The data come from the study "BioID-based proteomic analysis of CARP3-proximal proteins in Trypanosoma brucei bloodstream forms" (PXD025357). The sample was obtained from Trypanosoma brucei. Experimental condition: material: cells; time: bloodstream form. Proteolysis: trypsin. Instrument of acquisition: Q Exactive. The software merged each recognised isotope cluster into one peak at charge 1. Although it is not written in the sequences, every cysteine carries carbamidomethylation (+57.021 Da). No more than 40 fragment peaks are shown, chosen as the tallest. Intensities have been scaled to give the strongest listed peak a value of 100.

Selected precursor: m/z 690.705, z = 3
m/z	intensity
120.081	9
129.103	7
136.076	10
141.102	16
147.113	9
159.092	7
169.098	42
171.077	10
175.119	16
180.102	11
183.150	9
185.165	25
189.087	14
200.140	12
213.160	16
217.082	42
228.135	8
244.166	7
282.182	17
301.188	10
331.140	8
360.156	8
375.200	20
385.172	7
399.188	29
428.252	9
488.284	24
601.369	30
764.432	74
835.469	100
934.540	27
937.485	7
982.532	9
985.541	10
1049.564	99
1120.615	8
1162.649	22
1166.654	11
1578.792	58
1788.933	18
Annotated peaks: 147.113 is y1 +K, 244.166 is y2 +P, 985.541 is y8, 1578.792 is y13, 1788.933 is y15 +PL, 169.098 is b2 +PA, 282.182 is b3 +L, 129.103 is y1-H2O, 141.102 is a2, 360.156 is internal-PFD, 120.081 is imm(F), 136.076 is imm(Y)
Proposed sequence: PALPLPFDAYTELQNRPK (0.90)
Modifications: none
Calculated monoisotopic mass: 2069.0946 Da
Intensity explained: 24%
Protein match: DM10 domain-containing protein (Tb11.47.0006, Q387A9)
Species: Trypanosoma brucei
Specificity: one end was not made by the enzyme
Order taken from the database: P1-A2, P4-L5, P6-Y10, T11-R16